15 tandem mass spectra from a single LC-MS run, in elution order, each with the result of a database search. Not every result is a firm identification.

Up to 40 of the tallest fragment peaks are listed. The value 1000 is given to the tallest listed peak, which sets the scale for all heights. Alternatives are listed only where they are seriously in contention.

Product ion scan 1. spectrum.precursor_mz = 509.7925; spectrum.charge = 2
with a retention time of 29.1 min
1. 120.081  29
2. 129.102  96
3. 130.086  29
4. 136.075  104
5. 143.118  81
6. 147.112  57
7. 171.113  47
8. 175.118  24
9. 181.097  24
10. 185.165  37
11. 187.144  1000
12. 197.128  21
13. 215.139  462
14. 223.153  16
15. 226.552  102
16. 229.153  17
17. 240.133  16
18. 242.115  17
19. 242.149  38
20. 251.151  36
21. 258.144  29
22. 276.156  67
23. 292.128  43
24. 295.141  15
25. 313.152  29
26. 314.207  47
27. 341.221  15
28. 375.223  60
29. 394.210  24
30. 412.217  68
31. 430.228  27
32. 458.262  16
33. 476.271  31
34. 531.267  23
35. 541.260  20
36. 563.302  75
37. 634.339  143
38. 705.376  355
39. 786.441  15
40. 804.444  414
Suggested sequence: TLVAASTVEK
Confidence: likely
Close rivals: TIVAASTVEK, long shot
Leucine and isoleucine cannot be told apart here.
Neutral mass: 1017.570 Da
Fragment annotation for the leading candidate: 147.112 is y1 +K, 276.156 is y2 +E, 375.223 is y3 +V, 476.271 is y4 +T, 563.302 is y5 +S, 634.339 is y6 +A, 705.376 is y7 +A, 804.444 is y8 +V, 215.139 is b2 +TL, 314.207 is b3 +V, 129.102 is y1-18, 130.086 is y1-17, 258.144 is y2-18, 458.262 is y4-18, 786.441 is y8-18, 394.210 is y8-17^2+, 197.128 is b2-18, 187.144 is a2, 143.118 is int VA-28, 171.113 is int VA, 242.149 is int VAA

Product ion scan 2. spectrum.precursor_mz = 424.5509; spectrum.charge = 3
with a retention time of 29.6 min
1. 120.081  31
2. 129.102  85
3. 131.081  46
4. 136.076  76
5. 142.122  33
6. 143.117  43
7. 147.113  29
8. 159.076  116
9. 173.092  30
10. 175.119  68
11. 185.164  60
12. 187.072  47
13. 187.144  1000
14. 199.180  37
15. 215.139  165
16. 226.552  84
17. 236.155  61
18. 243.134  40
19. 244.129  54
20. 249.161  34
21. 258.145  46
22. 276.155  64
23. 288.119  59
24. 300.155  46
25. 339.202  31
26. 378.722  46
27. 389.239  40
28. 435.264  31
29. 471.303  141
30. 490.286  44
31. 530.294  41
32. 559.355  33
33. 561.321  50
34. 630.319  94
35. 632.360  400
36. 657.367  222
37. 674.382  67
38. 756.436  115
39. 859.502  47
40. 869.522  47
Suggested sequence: LYLDHPEASAR
Confidence: toss-up
Close rivals: M[+15.9949]VEKYGGTLEK picked at isotope +1, long shot
More than one peptide fits the precursor and some of the fragments.
Neutral mass: 1270.631 Da
Fragment annotation for the leading candidate: 175.119 is y1 +R, 630.319 is y6, 249.161 is a2, 136.076 is Imm-Y
Looks chimeric with: TGEILVGEPAKR (3+, m/z 423.91): 159.076 is b2, 288.119 is b3, 471.303 is y4, 657.367 is y6, 756.436 is y7, 869.522 is y8

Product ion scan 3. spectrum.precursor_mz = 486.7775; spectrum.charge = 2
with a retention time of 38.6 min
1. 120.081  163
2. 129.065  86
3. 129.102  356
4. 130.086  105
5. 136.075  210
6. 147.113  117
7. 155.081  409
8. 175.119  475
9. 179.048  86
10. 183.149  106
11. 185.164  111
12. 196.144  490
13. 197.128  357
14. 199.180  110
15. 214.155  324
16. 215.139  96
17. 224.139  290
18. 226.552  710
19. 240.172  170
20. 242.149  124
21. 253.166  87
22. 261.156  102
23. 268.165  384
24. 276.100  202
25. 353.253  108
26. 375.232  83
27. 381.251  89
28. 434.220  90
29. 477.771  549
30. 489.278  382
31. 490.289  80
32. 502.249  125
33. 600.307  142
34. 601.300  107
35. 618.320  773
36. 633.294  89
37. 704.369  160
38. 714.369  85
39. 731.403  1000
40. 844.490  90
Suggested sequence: QLIENSLR
Confidence: near certain
Calculated mass: 971.5400 Da | Precursor error: +0.5 ppm | Matched intensity: 44% | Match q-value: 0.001 | Taxon: Fervidobacterium changbaicum | Neutral mass: 971.540 Da | Residues the ladder does not order: S6-L7
Fragment annotation: 175.119 is y1 +R, 375.232 is y3 +SL, 489.278 is y4 +N, 618.320 is y5 +E, 731.403 is y6 +I, 844.490 is y7 +L, 242.149 is b2 +QL, 600.307 is y5-18, 224.139 is b2-18, 214.155 is a2, 477.771 is parent-18^2+

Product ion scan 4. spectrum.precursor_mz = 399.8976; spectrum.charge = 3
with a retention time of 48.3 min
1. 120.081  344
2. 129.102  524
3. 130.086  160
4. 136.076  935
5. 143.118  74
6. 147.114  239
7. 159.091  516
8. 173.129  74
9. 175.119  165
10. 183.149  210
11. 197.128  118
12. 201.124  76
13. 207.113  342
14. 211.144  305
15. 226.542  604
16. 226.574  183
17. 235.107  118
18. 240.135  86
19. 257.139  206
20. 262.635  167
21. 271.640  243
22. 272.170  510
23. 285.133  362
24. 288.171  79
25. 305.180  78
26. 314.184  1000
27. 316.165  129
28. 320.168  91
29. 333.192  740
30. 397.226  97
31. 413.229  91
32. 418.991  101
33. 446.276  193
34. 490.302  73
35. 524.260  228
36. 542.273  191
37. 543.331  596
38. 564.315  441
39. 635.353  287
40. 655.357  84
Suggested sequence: HFKEIPLWK
Confidence: near certain
Calculated mass: 1196.6706 Da | Precursor error: +0.3 ppm | Matched intensity: 55% | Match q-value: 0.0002 | Taxon: Fervidobacterium changbaicum | Neutral mass: 1196.671 Da | Residues the ladder does not order: H1-F2
Fragment annotation: 147.114 is y1 +K, 333.192 is y2 +W, 446.276 is y3 +L, 543.331 is y4 +P, 272.170 is y4^2+, 285.133 is b2 +HF, 413.229 is b3 +K, 542.273 is b4 +E, 271.640 is b4^2+, 655.357 is b5 +I, 129.102 is y1-18, 130.086 is y1-17, 316.165 is y2-17, 524.260 is b4-18, 262.635 is b4-18^2+, 257.139 is a2, 183.149 is int IP-28, 211.144 is int IP, 397.226 is int PLW, 120.081 is Imm-F, 159.091 is Imm-W

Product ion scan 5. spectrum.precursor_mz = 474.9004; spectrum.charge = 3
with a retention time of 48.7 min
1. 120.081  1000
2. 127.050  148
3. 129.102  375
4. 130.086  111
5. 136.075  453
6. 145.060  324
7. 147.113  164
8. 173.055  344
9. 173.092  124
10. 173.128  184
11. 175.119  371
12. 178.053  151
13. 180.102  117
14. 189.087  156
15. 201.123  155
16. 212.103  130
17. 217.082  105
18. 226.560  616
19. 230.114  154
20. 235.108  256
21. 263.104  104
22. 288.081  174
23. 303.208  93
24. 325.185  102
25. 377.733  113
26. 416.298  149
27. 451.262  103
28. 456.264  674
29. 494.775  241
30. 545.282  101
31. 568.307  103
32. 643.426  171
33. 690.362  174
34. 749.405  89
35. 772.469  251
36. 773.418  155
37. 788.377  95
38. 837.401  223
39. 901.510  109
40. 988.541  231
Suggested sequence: DGDFSEENLIKR
Confidence: near certain
Calculated mass: 1421.6787 Da | Precursor error: +0.5 ppm | Matched intensity: 48% | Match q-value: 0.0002 | Taxon: Fervidobacterium changbaicum | Neutral mass: 1421.679 Da | Residues the ladder does not order: D1-G2, N8-L9, I10-K11
Fragment annotation: 175.119 is y1 +R, 416.298 is y3 +IK, 643.426 is y5 +NL, 772.469 is y6 +E, 901.510 is y7 +E, 451.262 is y7^2+, 988.541 is y8 +S, 494.775 is y8^2+, 568.307 is y9^2+ +F, 173.055 is b2 +DG, 288.081 is b3 +D, 377.733 is y6-18^2+, 145.060 is a2, 189.087 is int SE-28, 217.082 is int SE, 235.108 is int FS, 263.104 is int DF, 120.081 is Imm-F

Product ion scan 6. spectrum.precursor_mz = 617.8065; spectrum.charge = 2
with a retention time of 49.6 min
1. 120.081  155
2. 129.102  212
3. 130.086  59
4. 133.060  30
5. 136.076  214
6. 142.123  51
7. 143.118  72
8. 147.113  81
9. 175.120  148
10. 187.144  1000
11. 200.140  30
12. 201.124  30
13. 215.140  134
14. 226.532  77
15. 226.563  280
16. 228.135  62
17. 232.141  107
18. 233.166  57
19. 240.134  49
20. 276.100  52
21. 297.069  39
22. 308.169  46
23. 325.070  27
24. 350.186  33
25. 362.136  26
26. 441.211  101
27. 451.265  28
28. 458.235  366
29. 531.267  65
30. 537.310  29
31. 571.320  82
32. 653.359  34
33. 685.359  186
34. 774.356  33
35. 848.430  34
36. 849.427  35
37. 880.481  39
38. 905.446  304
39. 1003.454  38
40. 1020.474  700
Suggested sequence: TIDGYNIPEGR
Confidence: near certain
Calculated mass: 1233.5990 Da | Precursor error: -0.4 ppm | Matched intensity: 69% | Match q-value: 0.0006 | Taxon: Fervidobacterium changbaicum | Neutral mass: 1233.598 Da | Residues the ladder does not order: T1-I2, P8-E9
Fragment annotation: 175.120 is y1 +R, 232.141 is y2 +G, 458.235 is y4 +PE, 571.320 is y5 +I, 685.359 is y6 +N, 848.430 is y7 +Y, 905.446 is y8 +G, 1020.474 is y9 +D, 215.140 is b2 +TI, 1003.454 is b9, 441.211 is y4-17, 187.144 is a2, 200.140 is int NI-28, 228.135 is int NI, 136.076 is Imm-Y, 849.427 is y7 13C

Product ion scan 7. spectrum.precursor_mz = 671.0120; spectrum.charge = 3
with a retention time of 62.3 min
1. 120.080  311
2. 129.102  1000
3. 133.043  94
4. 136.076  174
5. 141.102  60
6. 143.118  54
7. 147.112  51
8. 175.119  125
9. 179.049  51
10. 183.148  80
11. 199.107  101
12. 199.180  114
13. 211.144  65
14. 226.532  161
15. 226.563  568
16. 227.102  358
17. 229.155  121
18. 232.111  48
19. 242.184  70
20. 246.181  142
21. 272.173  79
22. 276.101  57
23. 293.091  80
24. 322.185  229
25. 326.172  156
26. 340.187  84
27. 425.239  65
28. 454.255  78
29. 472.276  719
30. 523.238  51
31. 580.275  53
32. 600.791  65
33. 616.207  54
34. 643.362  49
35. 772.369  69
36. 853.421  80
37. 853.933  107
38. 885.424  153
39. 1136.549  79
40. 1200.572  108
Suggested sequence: IKPEITEPDKLYM[+15.9949]DFR
Confidence: very likely
Calculated mass: 2010.0132 Da | Precursor error: +0.5 ppm | Matched intensity: 24% | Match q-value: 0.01 | Taxon: Fervidobacterium changbaicum | Neutral mass: 2010.014 Da | Residues the ladder does not order: I1-K2, P3-E4, I5-E7, P8-D14
Fragment annotation: 175.119 is y1 +R, 322.185 is y2 +F, 1200.572 is y9, 600.791 is y9^2+, 772.369 is y12^2+ +ITE, 885.424 is y14^2+ +PE, 242.184 is b2 +IK, 853.421 is y14-64^2+, 340.187 is int PEI, 120.080 is Imm-F, 136.076 is Imm-Y

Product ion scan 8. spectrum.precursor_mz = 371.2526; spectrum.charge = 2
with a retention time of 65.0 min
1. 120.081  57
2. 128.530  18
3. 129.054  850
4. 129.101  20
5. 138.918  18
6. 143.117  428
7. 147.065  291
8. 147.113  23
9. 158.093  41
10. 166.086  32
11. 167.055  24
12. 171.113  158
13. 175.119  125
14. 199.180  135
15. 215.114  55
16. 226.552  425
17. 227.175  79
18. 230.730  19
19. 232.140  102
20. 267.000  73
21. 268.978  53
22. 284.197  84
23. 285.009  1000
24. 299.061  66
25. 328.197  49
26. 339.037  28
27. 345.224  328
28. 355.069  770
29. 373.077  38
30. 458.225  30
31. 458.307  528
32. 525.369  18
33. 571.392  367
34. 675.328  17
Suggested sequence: GLILLGR
Confidence: near certain
Calculated mass: 740.4909 Da | Precursor error: -0.3 ppm | Matched intensity: 36% | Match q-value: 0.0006 | Taxon: Fervidobacterium changbaicum | Neutral mass: 740.491 Da | Residues the ladder does not order: G1-L2
Fragment annotation: 175.119 is y1 +R, 232.140 is y2 +G, 345.224 is y3 +L, 458.307 is y4 +L, 571.392 is y5 +I, 171.113 is b2 +GL, 284.197 is b3 +I, 158.093 is y1-17, 215.114 is y2-17, 328.197 is y3-17, 143.117 is a2

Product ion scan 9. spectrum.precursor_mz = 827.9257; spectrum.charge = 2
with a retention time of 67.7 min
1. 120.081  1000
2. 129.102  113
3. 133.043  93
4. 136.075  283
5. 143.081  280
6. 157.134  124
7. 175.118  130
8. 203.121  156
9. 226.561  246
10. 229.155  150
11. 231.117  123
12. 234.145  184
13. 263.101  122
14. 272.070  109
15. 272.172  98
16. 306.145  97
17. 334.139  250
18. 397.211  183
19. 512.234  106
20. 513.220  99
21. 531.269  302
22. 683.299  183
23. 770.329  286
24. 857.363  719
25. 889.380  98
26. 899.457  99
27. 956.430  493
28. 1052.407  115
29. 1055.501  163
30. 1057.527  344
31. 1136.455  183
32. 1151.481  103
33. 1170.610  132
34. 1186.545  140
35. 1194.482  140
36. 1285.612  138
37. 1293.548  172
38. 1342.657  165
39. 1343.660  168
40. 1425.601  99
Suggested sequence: ALQGDLGTSITYYPR
Confidence: very likely
Calculated mass: 1653.8362 Da | Precursor error: +0.4 ppm | Matched intensity: 19% | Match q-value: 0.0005 | Taxon: Fervidobacterium changbaicum | Neutral mass: 1653.837 Da | Residues the ladder does not order: A1-Q3, G4-D5, G7-T8, S9-Y13
Fragment annotation: 175.118 is y1 +R, 272.172 is y2 +P, 899.457 is y7, 1057.527 is y9 +GT, 1170.610 is y10 +L, 1342.657 is y12 +GD, 157.134 is a2, 136.075 is Imm-Y, 1343.660 is y12 13C
Looks chimeric with: AAFDYAM[+15.9949]DHGVVMVVSSGNDYSK (3+, m/z 827.04): 143.081 is b2, 234.145 is y2, 512.234 is y4, 683.299 is y6, 770.329 is y7, 857.363 is y8, 956.430 is y9, 1055.501 is y10, 1194.482 is b11, 1293.548 is b12

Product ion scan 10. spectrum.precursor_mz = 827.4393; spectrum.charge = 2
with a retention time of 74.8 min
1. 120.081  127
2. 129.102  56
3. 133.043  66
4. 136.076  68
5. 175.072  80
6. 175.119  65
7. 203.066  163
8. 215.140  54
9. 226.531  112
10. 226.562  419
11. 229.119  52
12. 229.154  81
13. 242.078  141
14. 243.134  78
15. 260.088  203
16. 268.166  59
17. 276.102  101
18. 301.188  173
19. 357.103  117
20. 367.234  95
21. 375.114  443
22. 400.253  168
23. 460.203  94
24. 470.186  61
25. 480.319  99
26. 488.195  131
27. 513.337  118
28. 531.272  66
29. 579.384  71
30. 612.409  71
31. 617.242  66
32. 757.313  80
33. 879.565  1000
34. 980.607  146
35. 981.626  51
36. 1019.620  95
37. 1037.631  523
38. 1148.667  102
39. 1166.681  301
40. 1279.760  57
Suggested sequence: DSGDLEGTPGIVIVGPK
Confidence: toss-up
Close rivals: DSGDIEGTPGIVIVGPK, toss-up
Leucine and isoleucine cannot be told apart here.
Neutral mass: 1652.864 Da
Fragment annotation for the leading candidate: 301.188 is y3 +GPK, 400.253 is y4 +V, 513.337 is y5 +I, 612.409 is y6 +V, 879.565 is y9 +PGI, 980.607 is y10 +T, 1037.631 is y11 +G, 1166.681 is y12 +E, 1279.760 is y13 +L, 203.066 is b2 +DS, 260.088 is b3 +G, 375.114 is b4 +D, 488.195 is b5 +L, 617.242 is b6 +E, 129.102 is y1-18, 1019.620 is y11-18, 1148.667 is y12-18, 242.078 is b3-18, 357.103 is b4-18, 470.186 is b5-18, 757.313 is b8-18, 175.072 is a2, 460.203 is a5, 215.140 is int LE-28, 229.119 is int DL, 243.134 is int LE, 268.166 is int PGI, 367.234 is int PGIV, 480.319 is int PGIVI, 579.384 is int PGIVIV

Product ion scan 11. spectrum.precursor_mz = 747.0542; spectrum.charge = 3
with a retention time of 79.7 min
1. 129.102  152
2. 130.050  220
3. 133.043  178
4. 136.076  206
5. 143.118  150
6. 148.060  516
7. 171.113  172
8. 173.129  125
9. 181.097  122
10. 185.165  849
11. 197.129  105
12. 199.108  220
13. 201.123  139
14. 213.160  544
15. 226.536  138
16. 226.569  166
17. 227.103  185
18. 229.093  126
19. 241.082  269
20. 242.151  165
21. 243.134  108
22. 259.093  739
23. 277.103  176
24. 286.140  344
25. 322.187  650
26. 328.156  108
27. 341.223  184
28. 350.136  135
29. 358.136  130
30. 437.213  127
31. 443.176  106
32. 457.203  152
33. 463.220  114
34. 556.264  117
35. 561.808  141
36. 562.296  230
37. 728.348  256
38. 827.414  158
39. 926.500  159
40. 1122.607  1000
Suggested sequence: VADYLVENNVPVVVGPHDFR
Confidence: very likely
Calculated mass: 2238.1433 Da | Precursor error: -1.1 ppm | Matched intensity: 39% | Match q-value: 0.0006 | Taxon: Fervidobacterium changbaicum | Neutral mass: 2238.141 Da | Residues the ladder does not order: V1-A2, Y4-V10, P11-V13, G15-H17, F19-R20
Fragment annotation: 322.187 is y2 +FR, 437.213 is y3 +D, 728.348 is y6 +GPH, 827.414 is y7 +V, 1122.607 is y10 +PVV, 561.808 is y10^2+, 171.113 is b2 +VA, 286.140 is b3 +D, 556.264 is y4-18, 143.118 is a2, 350.136 is int ADY, 358.136 is int ENN, 457.203 is int VENN, 463.220 is int ADYL, 136.076 is Imm-Y

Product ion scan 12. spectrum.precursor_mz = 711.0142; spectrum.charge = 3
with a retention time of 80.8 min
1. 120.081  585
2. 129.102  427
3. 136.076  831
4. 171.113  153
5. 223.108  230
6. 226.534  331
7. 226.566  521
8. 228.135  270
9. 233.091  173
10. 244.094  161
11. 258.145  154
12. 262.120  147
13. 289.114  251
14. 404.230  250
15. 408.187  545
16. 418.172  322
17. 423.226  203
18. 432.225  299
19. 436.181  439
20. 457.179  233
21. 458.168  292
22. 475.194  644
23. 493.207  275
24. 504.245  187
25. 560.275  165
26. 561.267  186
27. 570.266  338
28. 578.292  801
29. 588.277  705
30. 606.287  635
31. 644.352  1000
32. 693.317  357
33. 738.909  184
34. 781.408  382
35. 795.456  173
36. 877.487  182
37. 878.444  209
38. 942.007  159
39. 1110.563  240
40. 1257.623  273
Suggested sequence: INEDM[+15.9949]AALFTDIHPFQPR
Confidence: very likely
Calculated mass: 2130.0204 Da | Precursor error: +0.2 ppm | Matched intensity: 20% | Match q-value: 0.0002 | Taxon: Fervidobacterium changbaicum | Neutral mass: 2130.021 Da | Residues the ladder does not order: I1-N2, E3-L8, T10-I12, P14-R18
Fragment annotation: 644.352 is y5, 781.408 is y6 +H, 1110.563 is y9 +TDI, 1257.623 is y10 +F, 228.135 is b2 +IN, 120.081 is Imm-F

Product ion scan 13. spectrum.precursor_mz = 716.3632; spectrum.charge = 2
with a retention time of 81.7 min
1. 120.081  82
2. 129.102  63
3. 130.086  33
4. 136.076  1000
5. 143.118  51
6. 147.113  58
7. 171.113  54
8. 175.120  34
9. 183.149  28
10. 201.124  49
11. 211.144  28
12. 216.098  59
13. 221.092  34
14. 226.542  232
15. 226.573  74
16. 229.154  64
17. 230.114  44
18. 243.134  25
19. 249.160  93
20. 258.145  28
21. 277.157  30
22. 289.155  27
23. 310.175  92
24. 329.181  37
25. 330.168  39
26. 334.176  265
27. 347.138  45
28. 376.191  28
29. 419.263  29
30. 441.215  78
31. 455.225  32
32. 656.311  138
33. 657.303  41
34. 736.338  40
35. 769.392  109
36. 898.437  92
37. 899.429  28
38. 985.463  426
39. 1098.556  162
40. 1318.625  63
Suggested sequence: LGYLSEISQMYK
Confidence: near certain
Calculated mass: 1430.7116 Da | Precursor error: +0.2 ppm | Matched intensity: 76% | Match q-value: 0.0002 | Taxon: Fervidobacterium changbaicum | Neutral mass: 1430.712 Da | Residues the ladder does not order: S8-Q9
Fragment annotation: 147.113 is y1 +K, 310.175 is y2 +Y, 441.215 is y3 +M, 656.311 is y5 +SQ, 769.392 is y6 +I, 898.437 is y7 +E, 985.463 is y8 +S, 1098.556 is y9 +L, 1318.625 is y11 +GY, 171.113 is b2 +LG, 334.176 is b3 +Y, 129.102 is y1-18, 130.086 is y1-17, 376.191 is y6-18^2+, 143.118 is a2, 201.124 is int LS, 216.098 is int SQ, 221.092 is int GY, 243.134 is int EI, 329.181 is int ISQ, 330.168 is int LSE, 347.138 is int SQM, 136.076 is Imm-Y

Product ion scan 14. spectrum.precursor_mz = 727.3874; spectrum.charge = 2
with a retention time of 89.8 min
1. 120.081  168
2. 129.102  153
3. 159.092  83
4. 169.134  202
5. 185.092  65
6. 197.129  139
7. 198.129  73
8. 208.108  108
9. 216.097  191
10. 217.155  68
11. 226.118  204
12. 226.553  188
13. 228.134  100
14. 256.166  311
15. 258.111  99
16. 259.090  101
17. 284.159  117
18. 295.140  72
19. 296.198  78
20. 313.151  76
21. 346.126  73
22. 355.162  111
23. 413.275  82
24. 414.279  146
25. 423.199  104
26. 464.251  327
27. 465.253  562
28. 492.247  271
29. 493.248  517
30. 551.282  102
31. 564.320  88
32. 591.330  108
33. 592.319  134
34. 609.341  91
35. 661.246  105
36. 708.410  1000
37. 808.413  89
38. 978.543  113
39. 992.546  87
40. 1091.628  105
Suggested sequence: LNSFAITNFLGEK
Confidence: very likely
Calculated mass: 1452.7613 Da | Precursor error: -0.7 ppm | Matched intensity: 9% | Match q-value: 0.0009 | Taxon: Fervidobacterium changbaicum | Neutral mass: 1452.760 Da | Residues the ladder does not order: L1-N2, S3-F4, A5-I6, T7-K13
Fragment annotation: 808.413 is y7, 992.546 is y9 +AI, 228.134 is b2 +LN, 129.102 is y1-18, 120.081 is Imm-F

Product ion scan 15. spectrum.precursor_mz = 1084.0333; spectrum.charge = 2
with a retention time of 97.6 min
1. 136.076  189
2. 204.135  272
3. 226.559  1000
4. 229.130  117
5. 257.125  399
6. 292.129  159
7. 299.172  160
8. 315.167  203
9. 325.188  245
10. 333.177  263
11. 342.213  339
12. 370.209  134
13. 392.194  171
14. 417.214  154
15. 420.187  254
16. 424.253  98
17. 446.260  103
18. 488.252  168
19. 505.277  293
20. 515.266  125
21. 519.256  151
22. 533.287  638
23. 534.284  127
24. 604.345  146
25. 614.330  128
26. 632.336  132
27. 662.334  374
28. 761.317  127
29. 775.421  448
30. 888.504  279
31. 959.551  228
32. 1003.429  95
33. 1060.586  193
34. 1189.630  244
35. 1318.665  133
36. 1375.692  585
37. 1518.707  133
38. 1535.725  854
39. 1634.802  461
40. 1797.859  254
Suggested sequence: LGAGAYVC[+57.0215]GEETALLESIEGK
Confidence: near certain
Calculated mass: 2166.0515 Da | Precursor error: +0.3 ppm | Matched intensity: 67% | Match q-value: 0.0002 | Taxon: Fervidobacterium changbaicum | Neutral mass: 2166.052 Da | Residues the ladder does not order: L1-G4, Y6-V7, G20-K21
Fragment annotation: 204.135 is y2 +GK, 333.177 is y3 +E, 446.260 is y4 +I, 533.287 is y5 +S, 662.334 is y6 +E, 775.421 is y7 +L, 888.504 is y8 +L, 959.551 is y9 +A, 1060.586 is y10 +T, 1189.630 is y11 +E, 1318.665 is y12 +E, 1375.692 is y13 +G, 1535.725 is y14 +C[+57.0215], 1797.859 is y16 +YV, 299.172 is b4, 370.209 is b5 +A, 632.336 is b7 +YV, 315.167 is y3-18, 1518.707 is y14-17, 515.266 is b6-18, 614.330 is b7-18, 342.213 is a5, 604.345 is a7, 257.125 is int GAGA, 292.129 is int GAY, 136.076 is Imm-Y

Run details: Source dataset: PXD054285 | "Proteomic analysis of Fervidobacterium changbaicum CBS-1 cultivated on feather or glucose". Organism(s): Fervidobacterium changbaicum. Sample conditions: strain: CBS-1; genome: CP026721. Enzyme used for proteolysis: trypsin. Instrument used: Orbitrap Exploris 480.